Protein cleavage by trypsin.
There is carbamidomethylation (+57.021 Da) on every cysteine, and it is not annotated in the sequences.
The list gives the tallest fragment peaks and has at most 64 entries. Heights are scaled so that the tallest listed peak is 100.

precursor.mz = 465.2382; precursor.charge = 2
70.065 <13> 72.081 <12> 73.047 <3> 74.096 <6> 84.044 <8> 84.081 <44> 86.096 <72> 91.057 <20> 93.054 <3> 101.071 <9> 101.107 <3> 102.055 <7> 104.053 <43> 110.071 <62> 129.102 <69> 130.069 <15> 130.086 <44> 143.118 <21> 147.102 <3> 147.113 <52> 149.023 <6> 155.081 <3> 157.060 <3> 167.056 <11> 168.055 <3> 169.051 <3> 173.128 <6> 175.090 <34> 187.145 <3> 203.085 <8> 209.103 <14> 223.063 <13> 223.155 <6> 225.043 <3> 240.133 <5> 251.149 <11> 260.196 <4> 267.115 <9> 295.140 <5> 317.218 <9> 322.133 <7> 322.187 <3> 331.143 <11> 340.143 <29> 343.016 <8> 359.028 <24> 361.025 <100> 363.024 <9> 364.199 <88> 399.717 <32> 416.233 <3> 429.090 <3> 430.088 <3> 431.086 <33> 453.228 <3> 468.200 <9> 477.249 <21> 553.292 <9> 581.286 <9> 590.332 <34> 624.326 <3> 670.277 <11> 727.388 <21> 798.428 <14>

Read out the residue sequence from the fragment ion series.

Precursor (2+) at m/z 465.2382: neutral mass 928.462 Da.

y ladder (C-terminus first), start = water + proton (19.018):
y1 147.113: +128.095 = K
y2 260.196: +113.083 = L/I
y3 317.218: +57.022 = G
y4 477.249: +160.031 = C(+57.02)
y5 590.332: +113.083 = L/I
y6 727.388: +137.056 = H
y7 798.428: +71.040 = A
From the last y ion to the whole peptide (MH+): 131.04 = M

Reading from the N-terminal end, the b series starts at a proton (1.007):
b2 203.085: +202.078 = maybe A + M, or D + S, or T + T; order not shown
b3 340.143: +137.058 = H
b4 453.228: +113.085 = L/I
b6 670.277: +217.049 = maybe C(+57.02) + G; order not shown
Spacing between the final b ion and MH+ minus water: 241.18 = maybe K + L/I; order not shown

Sequence matched: MAHLCGIK (theoretical mass 928.462 Da). Telling L from I takes more than these masses.

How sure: secure
Labelled peaks:
- imm K-NH3, 84.081
- imm L/I, 86.096
- imm K, 101.107
- imm M, 104.053
- imm H, 110.071
- y1-H2O, 129.102
- y1-NH3, 130.086
- y1, 147.113
- a2, 175.090
- b2, 203.085
- internal AH, 209.103
- internal HL-CO, 223.155
- internal HL, 251.149
- y2, 260.196
- y3, 317.218
- b3-H2O, 322.133
- internal AHL, 322.187
- internal LCG, 331.143
- b3, 340.143
- y6^2+, 364.199
- y7^2+, 399.717
- b4, 453.228
- internal HLCG, 468.200
- y4, 477.249
- y5, 590.332
- b6, 670.277
- y6, 727.388
- y7, 798.428